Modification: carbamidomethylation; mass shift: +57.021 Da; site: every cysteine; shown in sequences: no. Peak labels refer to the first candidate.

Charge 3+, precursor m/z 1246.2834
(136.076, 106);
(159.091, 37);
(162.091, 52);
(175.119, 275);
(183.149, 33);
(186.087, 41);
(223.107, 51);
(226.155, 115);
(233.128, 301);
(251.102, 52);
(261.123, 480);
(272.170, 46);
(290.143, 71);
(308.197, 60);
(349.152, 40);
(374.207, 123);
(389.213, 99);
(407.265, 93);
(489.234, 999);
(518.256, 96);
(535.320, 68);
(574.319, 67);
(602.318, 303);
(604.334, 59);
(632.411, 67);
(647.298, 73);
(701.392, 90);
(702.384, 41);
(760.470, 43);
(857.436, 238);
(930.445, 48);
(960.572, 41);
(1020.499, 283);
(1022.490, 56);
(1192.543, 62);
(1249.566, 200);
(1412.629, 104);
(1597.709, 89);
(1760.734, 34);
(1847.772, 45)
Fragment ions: 175.119: y(1), 290.143: y(2), 389.213: y(3), 518.256: y(4), 647.298: y(5), 857.436: y(7), 1020.499: y(8), 1192.543: y(10), 1249.566: y(11), 1412.629: y(12), 1597.709: y(14), 261.123: b(2), 374.207: b(3), 489.234: b(4), 602.318: b(5), 701.392: b(6), 162.091: a(1), 233.128: a(2), 574.319: a(5), 186.087: internal GQ, 223.107: internal SY-28, 226.155: internal PK, 251.102: internal SY, 308.197: internal PPL, 349.152: internal YGQ, 407.265: internal PPLV, 535.320: internal PPLVQ, 632.411: internal PKPPLV, 136.076: imm Y
Peptide call: [Delta:H(2)C(2)]-YALDLVNDPKPPLVQSISYGQYGGDYPIEEVDR, probability 0.90
Mods: an acetaldehyde adduct on the N-terminus; Calculated monoisotopic mass: 3735.8308 Da; Error: -0.7 ppm; Intensity explained: 91%; Bond coverage: 16 of 32; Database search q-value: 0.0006; From protein: Peptidase S53 domain-containing protein (PROFUN_00982, A0A2P6N4C6); Protein's organism: Planoprotostelium fungivorum; Observed mass: 3735.828 Da; Order taken from the database: Y1-A2, N7-Y19, G20-Q21, G24-D25, P27-I28

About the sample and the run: Proteins were digested with trypsin. The mass spectrometer used for acquisition was Q Exactive HF.